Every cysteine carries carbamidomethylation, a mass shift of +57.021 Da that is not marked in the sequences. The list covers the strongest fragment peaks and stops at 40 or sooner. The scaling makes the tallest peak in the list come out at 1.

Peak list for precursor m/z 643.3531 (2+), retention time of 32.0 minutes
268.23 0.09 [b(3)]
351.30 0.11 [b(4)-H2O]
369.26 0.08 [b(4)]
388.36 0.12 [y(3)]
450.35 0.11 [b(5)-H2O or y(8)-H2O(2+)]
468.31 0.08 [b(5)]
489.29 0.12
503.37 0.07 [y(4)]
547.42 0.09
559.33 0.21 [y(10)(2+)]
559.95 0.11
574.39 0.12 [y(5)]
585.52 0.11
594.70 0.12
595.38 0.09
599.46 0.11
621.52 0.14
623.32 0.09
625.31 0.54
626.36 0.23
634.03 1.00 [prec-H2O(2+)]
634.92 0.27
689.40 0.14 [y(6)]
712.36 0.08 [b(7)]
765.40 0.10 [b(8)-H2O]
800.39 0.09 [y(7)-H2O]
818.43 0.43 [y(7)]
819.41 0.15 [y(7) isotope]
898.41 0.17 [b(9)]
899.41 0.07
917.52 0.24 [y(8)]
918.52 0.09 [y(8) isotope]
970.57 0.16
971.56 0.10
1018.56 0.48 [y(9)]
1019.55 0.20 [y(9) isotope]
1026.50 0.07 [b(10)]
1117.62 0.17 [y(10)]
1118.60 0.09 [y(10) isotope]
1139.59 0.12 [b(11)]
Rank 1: PAVTVEDADKLK [firm, 99%]
Modifications: none
Chemical formula: C56H96N14O20
Calculated mass: 1284.6925 Da
Precursor error: -0.7 ppm
Bond coverage: 10 of 11
Protein: Protein disulfide-isomerase (PDI, O48949)
Taxon: Chlamydomonas reinhardtii
Neutral mass: 1284.692 Da

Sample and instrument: Sample: Chlamydomonas reinhardtii. Conditions of this sample: run type: fraction series; material: whole cells; fraction: 50. Digested with trypsin. Acquired with CID fragmentation. Fragment tolerance: 0.5 m/z.